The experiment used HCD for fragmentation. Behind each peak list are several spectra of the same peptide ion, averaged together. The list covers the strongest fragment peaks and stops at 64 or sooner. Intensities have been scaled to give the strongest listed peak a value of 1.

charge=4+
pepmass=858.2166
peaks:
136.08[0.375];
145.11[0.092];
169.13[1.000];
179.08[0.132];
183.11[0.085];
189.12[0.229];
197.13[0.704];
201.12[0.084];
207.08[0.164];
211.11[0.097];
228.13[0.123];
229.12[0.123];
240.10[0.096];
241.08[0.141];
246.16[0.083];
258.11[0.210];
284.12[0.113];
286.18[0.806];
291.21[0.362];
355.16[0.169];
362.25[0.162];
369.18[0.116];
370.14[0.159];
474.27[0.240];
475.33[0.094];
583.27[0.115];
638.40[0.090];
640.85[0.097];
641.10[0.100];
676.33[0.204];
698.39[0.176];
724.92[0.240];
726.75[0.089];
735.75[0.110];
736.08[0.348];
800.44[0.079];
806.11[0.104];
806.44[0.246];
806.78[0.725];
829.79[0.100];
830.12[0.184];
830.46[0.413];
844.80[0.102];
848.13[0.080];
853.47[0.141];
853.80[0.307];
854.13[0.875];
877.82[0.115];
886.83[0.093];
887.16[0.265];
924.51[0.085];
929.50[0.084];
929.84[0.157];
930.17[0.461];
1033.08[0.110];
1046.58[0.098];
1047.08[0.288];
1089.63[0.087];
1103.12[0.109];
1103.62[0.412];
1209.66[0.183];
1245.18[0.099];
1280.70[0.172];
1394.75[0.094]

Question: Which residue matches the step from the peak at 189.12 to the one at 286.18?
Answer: gap=97.06; residue=proline (P); residue mass=97.05

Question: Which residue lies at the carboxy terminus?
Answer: Alanine (A).

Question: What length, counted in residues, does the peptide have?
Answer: Peptide length = 26 residues.

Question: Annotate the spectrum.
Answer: 189.12 is y_2 | 286.18 is y_3 | 246.16 is b_1 | 474.27 is b_3 | 676.33 is b_5 | 724.92 is b_9 2+ | 1047.08 is b_13 2+ | 698.39 is b_13 3+ | 1103.62 is b_14 2+ | 736.08 is b_14 3+ | 1209.66 is b_16 2+ | 806.78 is b_16 3+ | 1245.18 is b_17 2+ | 830.46 is b_17 3+ | 1280.70 is b_18 2+ | 854.13 is b_18 3+ | 887.16 is b_19 3+ | 1394.75 is b_20 2+ | 930.17 is b_20 3+ | 853.47 is y_15-H2O 2+ | 169.13 is int PV-CO | 197.13 is int PV | 201.12 is int LD-CO | 228.13 is int VQ | 229.12 is int LD | 240.10 is int QE-H2O | 258.11 is int QE | 284.12 is int PDA | 355.16 is int QEP | 583.27 is int PDAAVE | 145.11 is intact tag

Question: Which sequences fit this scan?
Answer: (itraq4)-TLDSDK(itraq4)LK(itraq4)DEENK(itraq4)IPDAAVEVQEPVA (high)

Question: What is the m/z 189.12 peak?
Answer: The signal at m/z 189.12 is annotated y_2: the last 2 residues (VA), charge 1+.